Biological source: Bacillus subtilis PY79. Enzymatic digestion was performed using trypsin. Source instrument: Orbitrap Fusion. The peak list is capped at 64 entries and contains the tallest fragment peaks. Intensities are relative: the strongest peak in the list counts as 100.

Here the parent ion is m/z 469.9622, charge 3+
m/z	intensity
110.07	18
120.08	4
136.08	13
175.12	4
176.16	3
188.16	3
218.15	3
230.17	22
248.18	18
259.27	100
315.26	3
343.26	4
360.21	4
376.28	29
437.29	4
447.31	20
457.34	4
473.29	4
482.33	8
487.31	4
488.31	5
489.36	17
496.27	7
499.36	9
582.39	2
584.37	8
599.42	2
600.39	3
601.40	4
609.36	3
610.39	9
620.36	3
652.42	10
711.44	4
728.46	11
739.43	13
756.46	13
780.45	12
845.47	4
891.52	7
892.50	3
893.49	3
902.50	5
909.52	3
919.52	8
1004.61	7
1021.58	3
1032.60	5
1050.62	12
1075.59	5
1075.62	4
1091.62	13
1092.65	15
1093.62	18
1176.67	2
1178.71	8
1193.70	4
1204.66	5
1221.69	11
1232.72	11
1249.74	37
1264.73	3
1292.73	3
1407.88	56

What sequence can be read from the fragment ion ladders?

With a charge of 3+, the precursor at m/z 469.9622 amounts to 1406.865 Da as a neutral molecule.

y series (read from the C-terminus; start 19.018, water plus a proton):
y1 376.28: +357.26 = K(+229.16)
y2 489.36: +113.08 = L/I
y3 652.42: +163.06 = Y
y5 909.52: +257.10 = a gap consistent with A + W, or C(+57.02) + P, or E + Q
The gap from the last y ion to the whole peptide (MH+) is 498.35, which corresponds to a gap consistent with L/I + R, after taking off the terminal +229.16

b series (read from the N-terminus; start 1.007, a proton):
b1 343.26: +342.25 = L/I with the terminal +229.16
b2 499.36: +156.10 = R
b4 756.46: +257.10 = a gap consistent with A + W, or C(+57.02) + P, or E + Q
b5 919.52: +163.06 = Y
b6 1032.60: +113.08 = L/I
Difference between MH+ less water and the last b ion: 357.26 = K(+229.16)

Putting the steps together: (tmt)-LR<gap 257.10>YLK(tmt). This is not a full sequence. Any L could be I.

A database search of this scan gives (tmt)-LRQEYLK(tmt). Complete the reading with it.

QE weighs 257.101, for the gap of 257.10.
Whole peptide: calculated 1406.865 Da, measured 1406.865.

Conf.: 99%
Interpreted peaks: [(136.08, "imm Y"), (230.17, "tag ion"), (315.26, "a1+"), (343.26, "b1+"), (376.28, "y1+"), (482.33, "b2-NH3+"), (489.36, "y2+"), (499.36, "b2+"), (599.42, "a3+"), (610.39, "b3-NH3+"), (652.42, "y3+"), (728.46, "a4+"), (739.43, "b4-NH3+"), (756.46, "b4+"), (891.52, "y5-H2O+"), (892.50, "y5-NH3+"), (902.50, "b5-NH3+"), (909.52, "y5+"), (919.52, "b5+"), (1004.61, "a6+"), (1032.60, "b6+"), (1407.88, "p+")]